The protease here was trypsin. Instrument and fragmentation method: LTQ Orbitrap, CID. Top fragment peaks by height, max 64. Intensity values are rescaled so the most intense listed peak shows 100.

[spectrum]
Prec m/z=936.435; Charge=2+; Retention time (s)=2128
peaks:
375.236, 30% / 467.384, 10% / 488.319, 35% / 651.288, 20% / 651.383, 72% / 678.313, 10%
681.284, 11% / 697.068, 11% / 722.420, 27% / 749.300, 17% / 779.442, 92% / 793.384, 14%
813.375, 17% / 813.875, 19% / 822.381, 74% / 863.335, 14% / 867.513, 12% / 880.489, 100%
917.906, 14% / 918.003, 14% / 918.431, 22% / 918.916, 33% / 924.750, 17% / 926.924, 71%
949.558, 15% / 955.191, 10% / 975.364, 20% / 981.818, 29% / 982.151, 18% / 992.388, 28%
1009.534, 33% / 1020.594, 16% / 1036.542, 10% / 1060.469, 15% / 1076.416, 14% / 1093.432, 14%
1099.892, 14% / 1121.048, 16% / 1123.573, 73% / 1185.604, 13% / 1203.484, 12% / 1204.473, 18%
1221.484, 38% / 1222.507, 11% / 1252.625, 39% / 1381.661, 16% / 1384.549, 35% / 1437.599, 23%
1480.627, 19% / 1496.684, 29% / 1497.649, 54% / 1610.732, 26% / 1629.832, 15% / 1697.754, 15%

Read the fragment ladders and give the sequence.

The precursor m/z of 936.435 at charge 2+ translates to a neutral mass of 1870.855 Da.

y ions in order from the C-terminus, measured from water plus a proton (19.018):
y? 375.236: +356.218 = a gap (residues unknown)
y? 488.319: +113.083 = L/I
y? 651.383: +163.064 = Y
y? 722.420: +71.037 = A
y? 779.442: +57.022 = G
y? 880.489: +101.047 = T
y? 1009.534: +129.045 = E
y? 1123.573: +114.039 = N
y? 1252.625: +129.052 = E
y? 1381.661: +129.036 = E
y? 1496.684: +115.023 = D
Beyond the last y ion, up to the whole peptide (MH+): 375.18 = a gap (residues unknown)

b ions read from the N-terminal end; the starting point is a proton (1.007):
b? 749.300: +748.293 = a gap (residues unknown)
b? 863.335: +114.035 = N
b? 992.388: +129.053 = E
b? 1093.432: +101.044 = T
b? 1221.484: +128.052 = a gap that fits Q, or A + G (order open)
b? 1384.549: +163.065 = Y
b? 1497.649: +113.100 = L/I
b? 1610.732: +113.083 = L/I
b? 1697.754: +87.022 = S
From the last b ion up to MH+ less water: 156.10 = R

Together the steps give (375.18 Da)DEENETGAYLLSR, with each open stretch written as its mass. Mass does not tell L from I, so L stands for either.

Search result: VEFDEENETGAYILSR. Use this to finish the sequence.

375.18 Da is VEF, whose residues add up to 375.179.
Whole peptide: calculated 1870.858 Da, measured 1870.855.

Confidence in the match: confident
Matched peaks: 375.236 y3 | 488.319 y4 | 651.383 y5 | 722.420 y6 | 749.300 b6 | 779.442 y7 | 813.375 y14-H2O^2 | 813.875 y14-NH3^2 | 822.381 y14^2 | 863.335 b7 | 880.489 y8 | 975.364 b8-NH3 | 992.388 b8 | 1009.534 y9 | 1076.416 b9-NH3 | 1093.432 b9 | 1123.573 y10 | 1203.484 b11-H2O | 1204.473 b11-NH3 | 1221.484 b11 | 1252.625 y11 | 1381.661 y12 | 1384.549 b12 | 1480.627 b13-NH3 | 1496.684 y13 | 1497.649 b13 | 1610.732 b14 | 1697.754 b15